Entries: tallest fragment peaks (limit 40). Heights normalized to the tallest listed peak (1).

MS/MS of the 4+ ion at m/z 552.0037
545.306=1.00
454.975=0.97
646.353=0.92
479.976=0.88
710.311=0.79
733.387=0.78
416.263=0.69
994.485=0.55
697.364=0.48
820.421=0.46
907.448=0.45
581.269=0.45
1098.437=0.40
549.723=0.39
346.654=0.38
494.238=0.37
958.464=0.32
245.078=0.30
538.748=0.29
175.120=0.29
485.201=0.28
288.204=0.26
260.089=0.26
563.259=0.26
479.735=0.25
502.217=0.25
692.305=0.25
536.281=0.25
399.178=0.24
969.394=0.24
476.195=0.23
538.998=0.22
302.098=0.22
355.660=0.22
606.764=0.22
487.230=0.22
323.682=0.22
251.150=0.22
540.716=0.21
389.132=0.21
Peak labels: [(175.120, "y1"), (288.204, "y2"), (416.263, "y3"), (545.306, "y4"), (646.353, "y5"), (323.682, "y5(2+)"), (733.387, "y6"), (820.421, "y7"), (907.448, "y8"), (994.485, "y9"), (251.150, "b2"), (494.238, "b4"), (581.269, "b5"), (710.311, "b6"), (355.660, "b6(2+)"), (399.178, "b7(2+)"), (969.394, "b9"), (485.201, "b9(2+)"), (1098.437, "b10"), (549.723, "b10(2+)"), (563.259, "b5-H2O"), (692.305, "b6-H2O"), (346.654, "b6-H2O(2+)"), (476.195, "b9-H2O(2+)"), (540.716, "b10-H2O(2+)"), (245.078, "internal-DE"), (260.089, "internal-SGD"), (302.098, "internal-GDE"), (389.132, "internal-ESGD")]
Potential peptides:
1. IHQDSESGDELSSSSTEQIR - 98%
Error: +1.3 ppm | Intensity explained: 73% | Organism: Homo sapiens | Precursor neutral mass: 2203.986 Da | Stretches of unproven order: I1-H2, Q3-D4, G8-D9

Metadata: The sample originates from Homo sapiens. The digest was prepared with trypsin. Note that fragmentation was by HCD.